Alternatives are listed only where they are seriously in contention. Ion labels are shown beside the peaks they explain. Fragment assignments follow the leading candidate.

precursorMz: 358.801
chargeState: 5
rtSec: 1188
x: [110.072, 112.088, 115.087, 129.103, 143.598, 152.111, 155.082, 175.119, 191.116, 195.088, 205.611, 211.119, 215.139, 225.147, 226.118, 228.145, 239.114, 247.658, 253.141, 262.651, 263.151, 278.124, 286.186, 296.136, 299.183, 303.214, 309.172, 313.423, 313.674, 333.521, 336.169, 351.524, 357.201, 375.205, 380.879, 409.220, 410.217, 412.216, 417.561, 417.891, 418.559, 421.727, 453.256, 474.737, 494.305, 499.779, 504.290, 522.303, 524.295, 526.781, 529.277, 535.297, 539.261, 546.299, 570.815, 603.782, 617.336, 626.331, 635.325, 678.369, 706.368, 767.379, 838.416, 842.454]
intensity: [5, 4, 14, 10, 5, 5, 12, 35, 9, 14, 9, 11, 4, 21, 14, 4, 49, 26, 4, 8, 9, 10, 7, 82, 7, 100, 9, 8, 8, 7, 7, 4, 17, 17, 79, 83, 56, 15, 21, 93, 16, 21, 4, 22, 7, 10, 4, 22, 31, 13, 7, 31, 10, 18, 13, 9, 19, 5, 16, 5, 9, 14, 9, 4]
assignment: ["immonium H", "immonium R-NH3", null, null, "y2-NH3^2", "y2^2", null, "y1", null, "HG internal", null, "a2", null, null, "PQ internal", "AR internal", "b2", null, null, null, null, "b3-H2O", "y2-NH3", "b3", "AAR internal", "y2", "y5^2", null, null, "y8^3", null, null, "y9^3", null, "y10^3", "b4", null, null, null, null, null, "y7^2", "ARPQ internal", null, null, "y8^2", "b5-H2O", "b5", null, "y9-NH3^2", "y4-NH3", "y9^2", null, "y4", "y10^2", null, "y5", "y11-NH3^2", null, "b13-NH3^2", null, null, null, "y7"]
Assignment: THGLLQAARPQAQDKR
Est. probability: 99%
Modified residues: none | Formula: C75H128N28O23 | Monoisotopic mass: 1788.9707 Da | Intensity explained: 59% | Cleavages seen: 12 of 15

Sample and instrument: The sample analysed here came from Homo sapiens. Protease used: trypsin. Fragmented using HCD.